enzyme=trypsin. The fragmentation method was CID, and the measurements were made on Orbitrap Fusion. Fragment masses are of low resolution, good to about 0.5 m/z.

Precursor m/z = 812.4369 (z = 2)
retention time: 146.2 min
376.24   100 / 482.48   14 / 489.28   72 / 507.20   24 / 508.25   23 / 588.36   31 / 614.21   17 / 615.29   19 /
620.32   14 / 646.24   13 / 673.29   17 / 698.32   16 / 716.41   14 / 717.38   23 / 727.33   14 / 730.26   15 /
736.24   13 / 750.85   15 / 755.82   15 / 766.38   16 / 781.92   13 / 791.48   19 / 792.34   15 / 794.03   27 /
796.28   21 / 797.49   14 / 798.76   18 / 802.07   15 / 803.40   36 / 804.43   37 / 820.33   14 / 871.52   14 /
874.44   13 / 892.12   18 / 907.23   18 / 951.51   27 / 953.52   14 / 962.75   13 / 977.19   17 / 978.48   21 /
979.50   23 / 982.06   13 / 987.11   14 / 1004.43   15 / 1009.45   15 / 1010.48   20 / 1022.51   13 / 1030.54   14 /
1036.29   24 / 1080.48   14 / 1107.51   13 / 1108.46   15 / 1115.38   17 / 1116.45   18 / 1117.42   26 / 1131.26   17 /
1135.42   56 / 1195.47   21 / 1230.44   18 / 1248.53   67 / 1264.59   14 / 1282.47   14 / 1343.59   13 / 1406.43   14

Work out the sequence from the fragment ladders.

From precursor m/z 812.4369 and charge 2+, the neutral mass comes to 1622.859 Da.

Series: y; read from: C-terminus; start: water plus a proton (19.018):
y1 376.24: +357.22 = K(+229.16)
y2 489.28: +113.04 = L/I
y3 588.36: +99.08 = V
y4 717.38: +129.02 = E
y5 804.43: +87.05 = S
y6 951.51: +147.08 = F
y7 1080.48: +128.97 = E
y8 1195.47: +114.99 = D
y9 1282.47: +87.00 = S
From the last y ion to the intact peptide (MH+): 341.40 = a gap (residues unknown)

b series (read from the N-terminus; start 1.007, a proton):
b? 673.29: +672.28 = a gap (residues unknown)
b? 820.33: +147.04 = F
b? 907.23: +86.90 = S
b? 1036.29: +129.06 = E
b? 1135.42: +99.13 = V
b? 1248.53: +113.11 = L/I
Between the last b ion and the whole peptide (MH+ - H2O): 357.33 = K(+229.16)

Sequence with mass gaps: [gap 341.40]SDEFSEVLK[TMT6plex]. L is written for L/I.

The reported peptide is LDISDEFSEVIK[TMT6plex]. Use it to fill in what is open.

341.40 Da is LDI, whose residues add up to 341.195.
Calculated mass 1622.861 Da; observed 1622.859 Da.

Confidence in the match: 0.99
Fragment annotation: 376.24: y1; 489.28: y2; 588.36: y3; 673.29: b6; 698.32: y10++; 717.38: y4; 755.82: y11++; 803.40: p-H2O++; 804.43: y5; 820.33: b7; 907.23: b8; 951.51: y6; 1036.29: b9; 1080.48: y7; 1117.42: b10-H2O; 1135.42: b10; 1195.47: y8; 1230.44: b11-H2O; 1248.53: b11; 1264.59: y9-H2O; 1282.47: y9